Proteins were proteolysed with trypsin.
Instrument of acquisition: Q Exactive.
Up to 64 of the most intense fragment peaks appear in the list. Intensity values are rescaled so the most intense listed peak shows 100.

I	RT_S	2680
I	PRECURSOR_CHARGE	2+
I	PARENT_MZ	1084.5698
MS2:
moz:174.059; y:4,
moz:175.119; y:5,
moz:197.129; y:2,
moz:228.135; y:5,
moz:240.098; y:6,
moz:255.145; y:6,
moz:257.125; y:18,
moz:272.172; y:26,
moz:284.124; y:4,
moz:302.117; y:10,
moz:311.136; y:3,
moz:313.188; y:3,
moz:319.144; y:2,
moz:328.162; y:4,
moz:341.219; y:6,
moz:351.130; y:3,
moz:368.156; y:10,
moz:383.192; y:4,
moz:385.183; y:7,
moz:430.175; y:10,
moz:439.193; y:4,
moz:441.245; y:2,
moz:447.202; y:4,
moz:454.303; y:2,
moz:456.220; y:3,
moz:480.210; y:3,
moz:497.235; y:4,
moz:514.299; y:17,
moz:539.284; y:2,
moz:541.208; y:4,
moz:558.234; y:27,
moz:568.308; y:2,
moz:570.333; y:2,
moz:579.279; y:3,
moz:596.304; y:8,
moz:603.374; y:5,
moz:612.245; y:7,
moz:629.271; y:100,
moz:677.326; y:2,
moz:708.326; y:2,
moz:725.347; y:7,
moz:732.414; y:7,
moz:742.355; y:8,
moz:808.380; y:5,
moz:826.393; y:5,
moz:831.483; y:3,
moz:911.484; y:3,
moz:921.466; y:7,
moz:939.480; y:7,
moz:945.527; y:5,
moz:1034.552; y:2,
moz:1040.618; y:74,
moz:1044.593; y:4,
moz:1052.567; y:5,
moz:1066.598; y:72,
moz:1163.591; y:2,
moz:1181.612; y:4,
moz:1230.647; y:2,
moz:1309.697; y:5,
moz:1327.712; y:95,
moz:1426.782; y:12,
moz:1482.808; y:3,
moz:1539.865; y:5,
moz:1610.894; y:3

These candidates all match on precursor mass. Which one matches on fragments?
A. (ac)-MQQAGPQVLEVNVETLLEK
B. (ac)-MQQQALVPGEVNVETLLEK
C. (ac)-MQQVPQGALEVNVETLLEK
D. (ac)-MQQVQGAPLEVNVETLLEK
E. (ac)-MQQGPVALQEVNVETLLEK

(B)

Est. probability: 0.99
Labelled peaks: b1 = 174.059 | int. VP = 197.129 | int. QQ = 257.125 | int. PGE = 284.124 | b2 = 302.117 | int. QAL = 313.188 | int. QQA = 328.162 | int. VPGE = 383.192 | int. QQQ = 385.183 | b3 = 430.175 | int. QQAL = 441.245 | int. QQQA = 456.220 | int. PGEVN = 497.235 | b4-NH3 = 541.208 | b4 = 558.234 | int. PGEVNV = 596.304 | y5 = 603.374 | b5-NH3 = 612.245 | b5 = 629.271 | y6 = 732.414 | b6 = 742.355 | y7 = 831.483 | y8 = 945.527 | y9 = 1044.593 | y12-H2O = 1309.697 | y12 = 1327.712 | y13 = 1426.782 | y14 = 1539.865 | y15 = 1610.894